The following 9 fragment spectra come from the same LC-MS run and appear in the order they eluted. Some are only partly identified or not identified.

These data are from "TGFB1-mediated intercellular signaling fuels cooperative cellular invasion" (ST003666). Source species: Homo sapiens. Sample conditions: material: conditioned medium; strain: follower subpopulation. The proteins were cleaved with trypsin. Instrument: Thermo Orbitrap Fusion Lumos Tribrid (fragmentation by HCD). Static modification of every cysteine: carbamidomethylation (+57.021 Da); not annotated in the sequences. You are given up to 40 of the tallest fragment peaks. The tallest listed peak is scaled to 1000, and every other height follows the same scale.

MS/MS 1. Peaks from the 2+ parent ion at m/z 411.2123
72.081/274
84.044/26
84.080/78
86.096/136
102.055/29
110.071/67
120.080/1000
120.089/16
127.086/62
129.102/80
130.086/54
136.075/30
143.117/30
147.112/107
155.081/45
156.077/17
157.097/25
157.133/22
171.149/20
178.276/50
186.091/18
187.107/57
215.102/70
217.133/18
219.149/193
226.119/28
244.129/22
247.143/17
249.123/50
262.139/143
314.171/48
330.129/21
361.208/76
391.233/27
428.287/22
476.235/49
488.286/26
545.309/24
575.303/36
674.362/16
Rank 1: FEGPPFK (very likely, 90%)
Monoisotopic mass: 820.4119 Da
Error: -2.3 ppm
Peaks accounted for: immonium F 120.080; y1 147.112; y1-H2O 129.102; immonium K-NH3 84.080; int GP-CO 127.086; y1-NH3 130.086; a2 249.123; int GP 155.081; immonium E 102.055; y3 391.233; y4 488.286; immonium E-H2O 84.044; y5 545.309

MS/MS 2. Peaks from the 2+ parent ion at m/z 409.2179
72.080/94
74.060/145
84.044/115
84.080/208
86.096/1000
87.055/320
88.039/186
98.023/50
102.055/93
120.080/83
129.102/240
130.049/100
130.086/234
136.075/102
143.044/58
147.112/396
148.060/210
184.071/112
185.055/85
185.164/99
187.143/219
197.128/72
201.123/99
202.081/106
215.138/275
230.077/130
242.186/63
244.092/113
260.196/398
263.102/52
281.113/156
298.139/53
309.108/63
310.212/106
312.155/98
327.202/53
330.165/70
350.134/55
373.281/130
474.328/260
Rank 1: no peptide assigned

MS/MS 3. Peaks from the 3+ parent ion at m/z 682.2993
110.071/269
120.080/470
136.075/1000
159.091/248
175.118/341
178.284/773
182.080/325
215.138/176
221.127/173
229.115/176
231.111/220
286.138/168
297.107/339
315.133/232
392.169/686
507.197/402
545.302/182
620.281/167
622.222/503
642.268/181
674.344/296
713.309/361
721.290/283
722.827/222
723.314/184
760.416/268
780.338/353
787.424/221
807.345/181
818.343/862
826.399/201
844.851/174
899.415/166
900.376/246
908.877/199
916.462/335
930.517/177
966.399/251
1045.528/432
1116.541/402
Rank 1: LDQEDALLGSYPVDDGCR plus a sodium ion in place of a proton (+21.982 Da), site not determined (very likely, 90%)
Peaks accounted for: immonium Y 136.075; y7 818.343; y3 392.169; y5 622.222; y4 507.197; y14++ 780.338; y1 175.118; y6 721.290; y17++ 966.399; y16-NH3++ 900.376; b7 807.345; b2 229.115; y15++ 844.851

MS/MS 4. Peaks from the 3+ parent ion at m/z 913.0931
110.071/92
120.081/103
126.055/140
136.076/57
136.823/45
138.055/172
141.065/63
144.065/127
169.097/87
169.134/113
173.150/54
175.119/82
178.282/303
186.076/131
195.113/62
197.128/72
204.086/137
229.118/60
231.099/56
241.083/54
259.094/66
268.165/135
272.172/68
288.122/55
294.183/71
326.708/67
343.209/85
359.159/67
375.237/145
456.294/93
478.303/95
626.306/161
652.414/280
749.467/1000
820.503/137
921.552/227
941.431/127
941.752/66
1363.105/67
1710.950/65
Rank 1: GTEAPAVVTEEEDDDEETAPPVIAPR (very likely, 90%)
Monoisotopic mass: 2736.2614 Da
Error: -1.4 ppm
Peaks accounted for: y7 749.467; y6 652.414; y9 921.552; y7++ 375.237; y8 820.503; int PAV 268.165; int PV-CO 169.134; int PPVIA 478.303; y4 456.294; int AP 169.097; y3 343.209; y1 175.119; int PV 197.128; int PPV 294.183; y2 272.172; b4 359.159; y6++ 326.708; int EE 259.094; b2-H2O 141.065; int PP 195.113; int TE 231.099; b3 288.122; int EE-H2O 241.083

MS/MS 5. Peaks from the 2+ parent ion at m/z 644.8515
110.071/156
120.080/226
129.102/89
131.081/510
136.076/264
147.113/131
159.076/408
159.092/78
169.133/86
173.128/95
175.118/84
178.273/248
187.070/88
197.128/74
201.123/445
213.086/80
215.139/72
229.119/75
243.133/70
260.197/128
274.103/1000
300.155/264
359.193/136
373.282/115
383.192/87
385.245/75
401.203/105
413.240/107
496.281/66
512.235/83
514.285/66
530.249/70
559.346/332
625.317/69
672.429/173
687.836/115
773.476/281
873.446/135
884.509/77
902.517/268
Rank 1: SADIETIGEILK (near certain, 99%)
Monoisotopic mass: 1287.6922 Da
Error: -2.9 ppm
Peaks accounted for: b3 274.103; a2 131.081; int DI-CO 201.123; b2 159.076; y5 559.346; y7 773.476; y8 902.517; int ADI 300.155; y6 672.429; y1 147.113; y2 260.197; y3 373.282; int IGEI 413.240; int ETIG 401.203; y1-H2O 129.102; int AD 187.070; y8-H2O 884.509; int DI 229.119; int TI-H2O 197.128; int TI 215.139; int IE 243.133

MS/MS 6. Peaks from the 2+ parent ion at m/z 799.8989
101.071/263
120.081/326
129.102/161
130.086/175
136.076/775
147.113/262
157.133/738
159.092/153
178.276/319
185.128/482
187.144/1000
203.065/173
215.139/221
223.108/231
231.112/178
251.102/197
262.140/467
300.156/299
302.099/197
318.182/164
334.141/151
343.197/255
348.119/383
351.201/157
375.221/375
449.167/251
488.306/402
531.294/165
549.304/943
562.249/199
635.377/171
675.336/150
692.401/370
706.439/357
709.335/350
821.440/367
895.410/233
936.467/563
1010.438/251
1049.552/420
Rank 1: LADSYLDEGFLLDK (near certain, 99%)
Monoisotopic mass: 1597.7876 Da
Error: -2.7 ppm
Peaks accounted for: immonium Y 136.076; a2 157.133; y8 936.467; b2 185.128; y2 262.140; y9 1049.552; y4 488.306; y3 375.221; y6 692.401; y7 821.440; immonium F 120.081; b3 300.156; y1 147.113; int DEGF 449.167; int SY-CO 223.108; int DEG 302.099; int SY 251.102; y1-NH3 130.086; int DS 203.065; y5 635.377; int GFL 318.182; y1-H2O 129.102; int EGF 334.141

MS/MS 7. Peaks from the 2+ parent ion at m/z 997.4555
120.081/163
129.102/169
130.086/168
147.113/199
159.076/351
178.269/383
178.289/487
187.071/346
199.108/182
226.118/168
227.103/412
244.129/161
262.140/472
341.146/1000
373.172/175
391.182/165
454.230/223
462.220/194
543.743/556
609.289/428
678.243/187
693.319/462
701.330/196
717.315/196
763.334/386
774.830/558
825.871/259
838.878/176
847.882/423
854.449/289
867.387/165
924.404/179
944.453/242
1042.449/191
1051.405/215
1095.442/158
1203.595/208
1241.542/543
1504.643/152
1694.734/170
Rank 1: DAIPENLPPLTADFAEDK and a calcium ion in place of two protons (+37.947 Da), position not fixed by the fragments (toss-up, 40%)
Peaks accounted for: int PEN 341.146; y11 1241.542; y2 262.140; y5 609.289; y15++ 847.882; a2 159.076; b2 187.071; int IPEN 454.230; y1 147.113; y4 462.220; y15-H2O++ 838.878; y3-H2O 373.172; y1-H2O 129.102; y1-NH3 130.086; y3 391.182; immonium F 120.081; y2-H2O 244.129

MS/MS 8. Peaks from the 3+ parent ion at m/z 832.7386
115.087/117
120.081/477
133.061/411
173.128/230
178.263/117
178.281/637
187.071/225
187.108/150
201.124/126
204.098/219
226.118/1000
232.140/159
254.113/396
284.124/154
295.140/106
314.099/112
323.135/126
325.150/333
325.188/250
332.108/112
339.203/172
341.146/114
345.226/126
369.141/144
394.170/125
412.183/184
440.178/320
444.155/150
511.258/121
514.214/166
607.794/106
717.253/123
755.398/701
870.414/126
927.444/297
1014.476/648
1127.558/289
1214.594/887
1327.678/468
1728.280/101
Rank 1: D[-18.0106]GVADVSIEDSVISLSGDHCIIGR (very likely, 85%)
Monoisotopic mass: 2495.1962 Da
Error: -0.9 ppm
Peaks accounted for: a3 226.118; y11 1214.594; y6 755.398; y9 1014.476; y12 1327.678; b3 254.113; b4 325.150; b5 440.178; y8 927.444; y10 1127.558; int SI-CO 173.128; int AD 187.071; a5 412.183; y2 232.140; int VS 187.108; int SI 201.124; y7 870.414; y3 345.226; int EDS 332.108; int EDS-H2O 314.099; y11++ 607.794

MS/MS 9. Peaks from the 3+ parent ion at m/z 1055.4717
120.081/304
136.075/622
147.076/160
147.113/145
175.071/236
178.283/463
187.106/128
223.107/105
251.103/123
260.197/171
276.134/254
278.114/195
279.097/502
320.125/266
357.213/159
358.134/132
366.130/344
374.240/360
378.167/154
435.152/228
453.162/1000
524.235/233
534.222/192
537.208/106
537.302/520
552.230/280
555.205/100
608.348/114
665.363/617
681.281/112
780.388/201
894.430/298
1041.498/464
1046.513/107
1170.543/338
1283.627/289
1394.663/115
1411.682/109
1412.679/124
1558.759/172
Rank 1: ETFNM[+15.9949]YYFESDDQN[+0.9840]GRNIKENQYIK via the M+1 peak (long shot, 15%) / ETFNM[+15.9949]YYFESDDQNGRN[+0.9840]IKENQYIK via the M+1 peak (long shot, 10%) / ETFNM[+15.9949]YYFESDDQNGRNIKENQYIK via the M+2 peak (long shot, 10%) / ETFN[+0.9840]M[+15.9949]YYFESDDQNGRNIKENQYIK via the M+1 peak (long shot, 10%)
Peaks accounted for, taking the likeliest candidate: immonium Y 136.075; y5 665.363; immonium F 120.081; y2 260.197; b3 378.167; y1 147.113